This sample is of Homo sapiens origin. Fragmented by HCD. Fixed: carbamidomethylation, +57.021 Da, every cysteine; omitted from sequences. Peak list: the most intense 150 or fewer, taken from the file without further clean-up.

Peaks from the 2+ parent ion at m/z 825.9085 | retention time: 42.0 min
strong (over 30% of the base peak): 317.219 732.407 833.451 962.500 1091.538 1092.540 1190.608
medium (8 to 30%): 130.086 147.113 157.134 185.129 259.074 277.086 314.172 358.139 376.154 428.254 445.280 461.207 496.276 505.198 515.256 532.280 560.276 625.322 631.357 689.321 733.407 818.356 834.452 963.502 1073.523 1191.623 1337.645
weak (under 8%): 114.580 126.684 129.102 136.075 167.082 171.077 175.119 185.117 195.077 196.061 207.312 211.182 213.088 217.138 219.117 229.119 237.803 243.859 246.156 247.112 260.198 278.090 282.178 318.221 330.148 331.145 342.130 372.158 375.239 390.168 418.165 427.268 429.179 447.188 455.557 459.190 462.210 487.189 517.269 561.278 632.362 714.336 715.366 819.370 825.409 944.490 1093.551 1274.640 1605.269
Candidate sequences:
1. ALEM(ox)VEETTWQGLK (firm)
Modified residues: oxidation on M4
Monoisotopic mass: 1649.7971 Da
Intensity explained: 86%
Protein match: Very long-chain specific acyl-CoA dehydrogenase, mitochondrial (ACADVL, P49748)
Organism: Homo sapiens
Peak labels: 147.113 y1, 260.198 y2, 317.219 y3, 445.280 y4, 631.357 y5, 732.407 y6, 833.451 y7, 962.500 y8, 1091.538 y9, 1190.608 y10, 1337.645 y11, 185.129 b2, 314.172 b3, 461.207 b4, 560.276 b5, 689.321 b6, 818.356 b7, 129.102 y1-H2O, 130.086 y1-NH3, 427.268 y4-H2O, 428.254 y4-NH3, 944.490 y8-H2O, 1073.523 y9-H2O, 496.276 b5-CH4SO, 625.322 b6-CH4SO, 157.134 a2, 532.280 a5, 219.117 int. M(ox)V-CO, 229.119 int. VE, 247.112 int. M(ox)V, 259.074 int. EM(ox)-H2O, 277.086 int. EM(ox), 372.158 int. LEM(ox)-H2O, 376.154 int. EM(ox)V, 390.168 int. LEM(ox), 505.198 int. EM(ox)VE, 278.090 int. EM(ox) isotope, 318.221 y3 isotope, 462.210 b4 isotope, 561.278 b5 isotope, 632.362 y5 isotope, 733.407 y6 isotope, 834.452 y7 isotope, 963.502 y8 isotope, 1092.540 y9 isotope, 1093.551 y9 2nd isotope